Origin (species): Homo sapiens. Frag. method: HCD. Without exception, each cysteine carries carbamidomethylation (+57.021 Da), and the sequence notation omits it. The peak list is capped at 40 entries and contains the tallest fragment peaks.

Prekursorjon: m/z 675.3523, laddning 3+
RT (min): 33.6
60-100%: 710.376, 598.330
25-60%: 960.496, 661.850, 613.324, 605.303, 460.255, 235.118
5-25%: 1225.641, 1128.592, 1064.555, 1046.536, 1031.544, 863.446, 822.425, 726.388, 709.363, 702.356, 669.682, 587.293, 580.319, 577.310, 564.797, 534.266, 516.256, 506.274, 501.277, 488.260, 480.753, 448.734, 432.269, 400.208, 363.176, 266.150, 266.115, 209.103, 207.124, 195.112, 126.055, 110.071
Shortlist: {"EGPLHAPPPPAPHQPPAASR": 0.99}
Molecular formula: C91H138N28O25
Calculated monoisotopic mass: 2023.0388 Da
Precursor mass error: -1.8 ppm
Bond coverage: 11 of 19
Protein match: Tumor necrosis factor ligand superfamily member 11 (TNFSF11, O14788)
Protein positions: 27-46
Taxon: Homo sapiens
Residues the ladder does not order: E1-H5, P16-R20
Peak labels:
- 598.330: y6
- 710.376: y14++
- 613.324: y12++
- 605.303: b6
- 235.118: internal PH
- 661.850: y13++
- 960.496: y9
- 460.255: internal PPPPA
- 516.256: b5-H2O
- 726.388: y7
- 587.293: b6-H2O
- 110.071: immonium H
- 488.260: b10-H2O++
- 1225.641: y12
- 1128.592: y11
- 534.266: b5
- 480.753: y9++
- 577.310: a6
- 209.103: internal HA
- 266.150: internal APP
- 1064.555: b11
- 400.208: b8++
- 501.277: y5
- 863.446: y8
- 363.176: internal PHQ
- 709.363: y7-NH3
- 580.319: y6-H2O
- 448.734: b9++
- 207.124: internal PH-CO
- 195.112: internal PP
- 1031.544: y10
- 506.274: a5
- 702.356: b7
- 669.682: parent-NH3+++
- 564.797: y11++
- 266.115: b3-H2O
- 1046.536: b11-H2O